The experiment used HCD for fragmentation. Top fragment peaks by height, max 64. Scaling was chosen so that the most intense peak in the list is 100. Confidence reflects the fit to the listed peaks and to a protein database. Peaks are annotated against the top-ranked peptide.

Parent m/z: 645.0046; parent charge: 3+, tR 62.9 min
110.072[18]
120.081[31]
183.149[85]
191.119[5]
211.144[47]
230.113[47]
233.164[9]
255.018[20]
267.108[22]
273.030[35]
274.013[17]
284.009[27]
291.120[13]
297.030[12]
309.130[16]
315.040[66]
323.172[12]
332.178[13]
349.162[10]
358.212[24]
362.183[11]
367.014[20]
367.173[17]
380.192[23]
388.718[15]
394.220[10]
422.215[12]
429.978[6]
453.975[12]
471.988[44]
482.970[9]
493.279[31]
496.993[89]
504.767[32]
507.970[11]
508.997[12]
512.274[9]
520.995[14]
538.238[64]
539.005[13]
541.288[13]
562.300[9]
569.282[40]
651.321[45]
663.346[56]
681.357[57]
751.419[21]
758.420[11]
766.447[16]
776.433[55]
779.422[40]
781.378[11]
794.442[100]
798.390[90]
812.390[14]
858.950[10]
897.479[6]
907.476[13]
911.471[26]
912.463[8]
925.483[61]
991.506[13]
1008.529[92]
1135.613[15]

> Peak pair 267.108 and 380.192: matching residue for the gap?
The residue matching the gap of 113.084 is leucine or isoleucine (L/I), residue mass 113.084.

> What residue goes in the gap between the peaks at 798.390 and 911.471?
A difference of 113.081 is observed; it matches leucine or isoleucine (L/I), residue mass 113.084.

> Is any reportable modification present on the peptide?
No reportable modification.

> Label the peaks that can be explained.
y2	230.113
y3	367.173
y5	538.238
y6	651.321
y7	798.390
y8	911.471
y9	1008.529
y9++	504.767
b2	267.108
b3	380.192
b4	493.279
b6	681.357
b7	794.442
b8	925.483
b10	1135.613
y3-H2O	349.162
y9-NH3	991.506
b3-H2O	362.183
b5-H2O	562.300
b6-H2O	663.346
b6-H2O++	332.178
b7-H2O	776.433
b7-H2O++	388.718
b8-H2O	907.476
a7	766.447
internal-PI-CO	183.149
internal-PI	211.144
internal-GNH	309.130
internal-PIF	358.212
internal-LGNH	422.215
imm. H	110.072
imm. F	120.081

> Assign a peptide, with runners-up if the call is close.
HELISTLMPIFLGNHPN
Estimated probability: 0.99